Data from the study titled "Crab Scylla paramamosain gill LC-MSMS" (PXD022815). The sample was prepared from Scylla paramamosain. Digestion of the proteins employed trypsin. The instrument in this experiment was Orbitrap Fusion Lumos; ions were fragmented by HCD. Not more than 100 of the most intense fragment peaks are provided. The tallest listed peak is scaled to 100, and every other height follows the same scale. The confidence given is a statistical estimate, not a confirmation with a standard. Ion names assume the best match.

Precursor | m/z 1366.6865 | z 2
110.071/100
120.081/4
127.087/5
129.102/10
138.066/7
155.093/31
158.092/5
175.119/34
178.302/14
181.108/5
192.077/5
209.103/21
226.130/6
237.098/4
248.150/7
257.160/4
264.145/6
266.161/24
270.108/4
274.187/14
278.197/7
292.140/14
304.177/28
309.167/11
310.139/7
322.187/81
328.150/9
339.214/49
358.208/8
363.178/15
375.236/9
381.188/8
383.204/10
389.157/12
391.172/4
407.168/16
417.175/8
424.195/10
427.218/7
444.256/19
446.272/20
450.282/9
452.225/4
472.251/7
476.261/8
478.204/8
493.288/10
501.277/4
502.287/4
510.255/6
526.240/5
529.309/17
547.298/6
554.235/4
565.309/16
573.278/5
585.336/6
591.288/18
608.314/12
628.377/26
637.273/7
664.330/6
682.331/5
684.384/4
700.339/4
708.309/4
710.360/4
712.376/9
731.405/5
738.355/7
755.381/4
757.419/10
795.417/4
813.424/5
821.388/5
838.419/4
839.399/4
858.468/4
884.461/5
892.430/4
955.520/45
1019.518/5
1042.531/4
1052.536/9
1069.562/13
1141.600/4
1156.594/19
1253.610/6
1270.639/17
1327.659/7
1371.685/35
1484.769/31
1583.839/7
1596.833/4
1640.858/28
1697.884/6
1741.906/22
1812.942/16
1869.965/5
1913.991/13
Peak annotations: none made
Likeliest peptide: no confident match